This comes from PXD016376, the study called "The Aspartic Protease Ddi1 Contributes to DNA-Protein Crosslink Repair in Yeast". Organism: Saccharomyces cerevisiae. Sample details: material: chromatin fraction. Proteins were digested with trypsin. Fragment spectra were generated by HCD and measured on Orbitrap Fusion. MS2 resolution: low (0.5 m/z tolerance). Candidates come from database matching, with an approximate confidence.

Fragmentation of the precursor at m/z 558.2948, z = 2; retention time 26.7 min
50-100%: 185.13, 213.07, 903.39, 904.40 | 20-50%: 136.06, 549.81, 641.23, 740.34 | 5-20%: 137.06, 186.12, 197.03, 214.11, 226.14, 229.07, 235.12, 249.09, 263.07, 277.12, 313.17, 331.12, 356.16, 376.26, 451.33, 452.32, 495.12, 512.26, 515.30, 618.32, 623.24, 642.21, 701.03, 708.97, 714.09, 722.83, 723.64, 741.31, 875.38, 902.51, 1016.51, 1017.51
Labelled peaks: 512.26: y4, 641.23: y5, 740.34: y6, 903.39: y7, 452.32: y7++, 1016.51: y8, 213.07: b2, 376.26: b3, 495.12: y4-NH3, 623.24: y5-H2O, 185.13: a2, 136.06: immonium Y, 642.21: y5 isotope, 741.31: y6 isotope, 904.40: y7 isotope, 1017.51: y8 isotope
Best hit: VLYVENQDK[Label:13C(6)15N(2)]
P(correct): 99%
Modifications: a heavy SILAC label on K9
Elemental formula: C43[13C]6H78N10[15N]2O17
Precursor error: +0.1 ppm
Share of listed intensity explained: 68%
Backbone bonds with an ion: 5 of 8
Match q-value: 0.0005
Protein: ATP-dependent RNA helicase DED1 (DED1, P06634)
Residues: 378-386
Species: Saccharomyces cerevisiae
Order not shown by the fragments: N6-K9